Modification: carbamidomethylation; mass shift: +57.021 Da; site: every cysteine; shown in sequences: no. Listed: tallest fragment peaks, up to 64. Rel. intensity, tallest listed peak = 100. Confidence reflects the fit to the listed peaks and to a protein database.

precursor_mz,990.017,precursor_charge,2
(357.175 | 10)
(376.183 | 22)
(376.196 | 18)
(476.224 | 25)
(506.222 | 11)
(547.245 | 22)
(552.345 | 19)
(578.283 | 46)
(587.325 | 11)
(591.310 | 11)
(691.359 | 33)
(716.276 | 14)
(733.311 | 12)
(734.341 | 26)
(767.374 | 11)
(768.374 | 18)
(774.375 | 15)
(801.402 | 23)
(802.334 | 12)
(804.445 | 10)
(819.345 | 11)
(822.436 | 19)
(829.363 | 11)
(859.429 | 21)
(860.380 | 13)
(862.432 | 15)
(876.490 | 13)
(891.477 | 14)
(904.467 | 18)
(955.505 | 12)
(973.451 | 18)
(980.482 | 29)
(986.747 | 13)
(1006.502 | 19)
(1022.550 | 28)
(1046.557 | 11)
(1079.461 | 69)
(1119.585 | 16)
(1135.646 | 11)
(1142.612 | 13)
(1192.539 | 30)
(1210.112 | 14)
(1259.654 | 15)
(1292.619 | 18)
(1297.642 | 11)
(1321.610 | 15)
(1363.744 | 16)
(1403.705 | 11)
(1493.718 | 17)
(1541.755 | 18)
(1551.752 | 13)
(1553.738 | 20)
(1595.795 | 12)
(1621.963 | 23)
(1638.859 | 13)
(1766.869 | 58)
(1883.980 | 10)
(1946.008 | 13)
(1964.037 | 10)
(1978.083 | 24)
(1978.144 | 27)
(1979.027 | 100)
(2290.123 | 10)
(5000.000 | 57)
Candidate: VITLCCLIDSLLTTDNK - 0.99
Chemical formula: C84H147N21O29S2 | Intensity explained: 26% | Measured neutral mass: 1978.019 Da | Order not fixed by the main ion series: V1-I2, T3-C5, C6-L7, D15-K17
Identified fragments: 376.183 = y3 | 578.283 = y5 | 587.325 = b5 | 691.359 = y6 | 804.445 = y7 | 891.477 = y8 | 955.505 = b8-H2O | 1006.502 = y9 | 1119.585 = y10 | 1766.869 = y15 | 1979.027 = prec

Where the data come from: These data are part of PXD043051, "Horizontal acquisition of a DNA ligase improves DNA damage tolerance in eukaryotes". The sample comes from Adineta vaga. Recorded for this sample: material: whole animal soluble protein extract. The protein sample was treated with trypsin for digestion. The peptides were measured on timsTOF Pro.